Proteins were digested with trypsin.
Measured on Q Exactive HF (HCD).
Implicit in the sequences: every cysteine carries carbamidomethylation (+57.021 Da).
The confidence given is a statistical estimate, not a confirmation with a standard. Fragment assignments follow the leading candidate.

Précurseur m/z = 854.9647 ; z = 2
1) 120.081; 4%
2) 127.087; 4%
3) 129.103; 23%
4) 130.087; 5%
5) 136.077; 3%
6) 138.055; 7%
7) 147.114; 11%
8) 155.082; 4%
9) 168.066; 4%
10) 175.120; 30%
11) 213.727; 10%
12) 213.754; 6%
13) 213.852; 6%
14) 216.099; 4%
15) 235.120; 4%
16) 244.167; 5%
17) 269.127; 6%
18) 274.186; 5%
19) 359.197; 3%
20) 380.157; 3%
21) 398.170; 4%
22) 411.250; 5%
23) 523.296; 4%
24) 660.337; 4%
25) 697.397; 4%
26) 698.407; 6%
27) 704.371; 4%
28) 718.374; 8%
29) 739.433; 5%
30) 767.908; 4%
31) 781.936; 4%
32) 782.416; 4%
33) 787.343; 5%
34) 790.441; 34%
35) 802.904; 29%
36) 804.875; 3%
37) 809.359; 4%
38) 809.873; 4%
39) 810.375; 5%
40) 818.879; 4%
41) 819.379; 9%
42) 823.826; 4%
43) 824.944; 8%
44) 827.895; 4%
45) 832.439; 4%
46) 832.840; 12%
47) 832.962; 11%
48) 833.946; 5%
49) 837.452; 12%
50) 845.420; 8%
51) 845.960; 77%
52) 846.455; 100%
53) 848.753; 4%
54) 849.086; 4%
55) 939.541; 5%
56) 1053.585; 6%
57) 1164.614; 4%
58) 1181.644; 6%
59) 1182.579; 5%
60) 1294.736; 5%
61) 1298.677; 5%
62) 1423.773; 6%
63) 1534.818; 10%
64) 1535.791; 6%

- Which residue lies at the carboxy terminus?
  Arginine [R].

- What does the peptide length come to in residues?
  Residues: 14.

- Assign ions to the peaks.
  y1 +R at 175.12; y2 +V at 274.19; y3 +H at 411.25; y6 +TNL at 739.43; y8 +TV at 939.54; y9 +N at 1053.59; y10 +Q at 1181.64; y11 +L at 1294.74; y12 +E at 1423.77; y13 2+ +R at 790.44; b11 at 1298.68; b12 2+ +H at 718.37; b13 +V at 1534.82; b13 2+ at 767.91; y10-NH3 at 1164.61; y13-NH3 2+ at 781.94; b2-NH3 at 269.13; b3-NH3 at 398.17; p-H2O 2+ at 845.96; p-NH3 2+ at 846.46; NT internal at 216.10

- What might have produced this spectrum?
  ERELQNTVTNLHVR, 99%

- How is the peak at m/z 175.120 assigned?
  m/z 175.120 is labelled y1, which refers to the last residue (R), charge 1+.

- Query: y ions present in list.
  y1, y2, y3, y6, y8, y9, y10, y11, y12 and y13.

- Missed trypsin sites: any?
  Yes, 1: after R2.